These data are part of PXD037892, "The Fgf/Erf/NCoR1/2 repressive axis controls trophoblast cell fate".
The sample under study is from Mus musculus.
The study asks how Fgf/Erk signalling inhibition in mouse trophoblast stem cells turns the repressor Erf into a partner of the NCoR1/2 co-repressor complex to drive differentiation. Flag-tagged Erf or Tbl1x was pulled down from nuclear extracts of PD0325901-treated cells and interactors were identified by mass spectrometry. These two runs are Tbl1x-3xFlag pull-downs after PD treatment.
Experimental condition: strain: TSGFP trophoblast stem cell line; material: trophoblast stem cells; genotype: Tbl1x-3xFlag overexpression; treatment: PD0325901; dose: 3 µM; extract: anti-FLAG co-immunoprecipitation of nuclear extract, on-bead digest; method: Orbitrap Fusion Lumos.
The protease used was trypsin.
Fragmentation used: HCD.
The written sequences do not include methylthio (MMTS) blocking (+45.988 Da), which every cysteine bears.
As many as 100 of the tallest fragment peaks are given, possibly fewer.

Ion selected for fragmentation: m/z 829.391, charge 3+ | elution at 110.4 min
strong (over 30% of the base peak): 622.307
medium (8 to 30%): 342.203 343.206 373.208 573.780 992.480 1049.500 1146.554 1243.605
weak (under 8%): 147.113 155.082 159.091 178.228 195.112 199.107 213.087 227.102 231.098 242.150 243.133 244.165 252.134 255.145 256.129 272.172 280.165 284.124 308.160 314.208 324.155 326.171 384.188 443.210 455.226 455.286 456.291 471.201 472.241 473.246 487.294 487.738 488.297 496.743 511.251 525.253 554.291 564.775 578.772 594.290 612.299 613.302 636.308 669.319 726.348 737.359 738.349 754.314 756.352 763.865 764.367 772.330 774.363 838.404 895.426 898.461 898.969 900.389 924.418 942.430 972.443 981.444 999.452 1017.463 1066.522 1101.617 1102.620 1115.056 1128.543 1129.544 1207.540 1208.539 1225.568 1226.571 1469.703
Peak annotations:
- 272.172: y(2)
- 473.246: y(4)
- 636.308: y(5)
- 737.359: y(6)
- 838.404: y(7)
- 895.426: y(8)
- 992.480: y(9)
- 496.743: y(9)²⁺
- 1049.500: y(10)
- 525.253: y(10)²⁺
- 1146.554: y(11)
- 573.780: y(11)²⁺
- 1243.605: y(12)
- 622.307: y(12)²⁺
- 1469.703: y(14)
- 763.865: y(15)²⁺
- 1128.543: y(22)²⁺
- 231.098: b(2)
- 472.241: b(4)
- 774.363: b(8)
- 1017.463: b(10)
- 255.145: y(2)-NH3
- 487.738: y(9)-H2O²⁺
- 564.775: y(11)-H2O²⁺
- 1226.571: y(12)-NH3
- 613.302: y(12)-H2O²⁺
- 726.348: y(14)-H2O²⁺
- 213.087: b(2)-H2O
- 326.171: b(3)-H2O
- 511.251: b(5)-H2O
- 612.299: b(6)-H2O
- 669.319: b(7)-H2O
- 756.352: b(8)-H2O
- 942.430: b(9)-H2O
- 999.452: b(10)-H2O
- 155.082: int GP
- 195.112: int PP
- 199.107: int PE-CO
- 227.102: int PE
- 242.150: int IQ
- 252.134: int PPG
- 256.129: int PGT
- 284.124: int GPE
- 324.155: int PEP
- 159.091: Imm-W
- 764.367: y(15)²⁺ isotope
ID: ETIQGTGSWGPEPPGPGTTYSNPR
Confidence in the match: 99%
Lower-ranked matches: none found
Modified residues: none | Formula: C108H160N30O38 | Calculated mass: 2485.1510 Da | Measured neutral mass: 2485.151 Da | Order taken from the database: E1-T2, I3-Q4, G5-S8, P11-E12, S21-N22, P23-R24